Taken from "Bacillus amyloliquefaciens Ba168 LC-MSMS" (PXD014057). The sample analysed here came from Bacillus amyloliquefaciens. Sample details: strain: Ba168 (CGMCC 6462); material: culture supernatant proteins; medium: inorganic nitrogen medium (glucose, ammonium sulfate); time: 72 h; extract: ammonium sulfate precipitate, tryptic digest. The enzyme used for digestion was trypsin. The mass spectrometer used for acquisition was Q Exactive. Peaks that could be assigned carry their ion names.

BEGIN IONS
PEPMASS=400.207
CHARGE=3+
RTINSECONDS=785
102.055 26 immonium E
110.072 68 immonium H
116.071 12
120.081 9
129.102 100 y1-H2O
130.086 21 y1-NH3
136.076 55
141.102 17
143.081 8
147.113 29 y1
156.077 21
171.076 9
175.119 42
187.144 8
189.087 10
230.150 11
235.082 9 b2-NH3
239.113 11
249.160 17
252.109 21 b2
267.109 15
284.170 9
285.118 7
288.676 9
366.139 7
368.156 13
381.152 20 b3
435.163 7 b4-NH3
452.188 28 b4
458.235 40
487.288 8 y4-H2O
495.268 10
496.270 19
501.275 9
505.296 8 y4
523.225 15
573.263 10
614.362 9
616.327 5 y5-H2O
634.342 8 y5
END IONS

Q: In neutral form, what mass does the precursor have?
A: The expression (m/z − 1.00728) × 3 evaluates to 1197.599 Da.

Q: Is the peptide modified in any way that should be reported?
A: No modification to report.

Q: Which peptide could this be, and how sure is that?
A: NHEALEETKK (confident, 99%)

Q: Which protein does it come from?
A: 2,4-dienoyl-CoA reductase (fadH, A0A9Q3LH01), residues 36 to 45.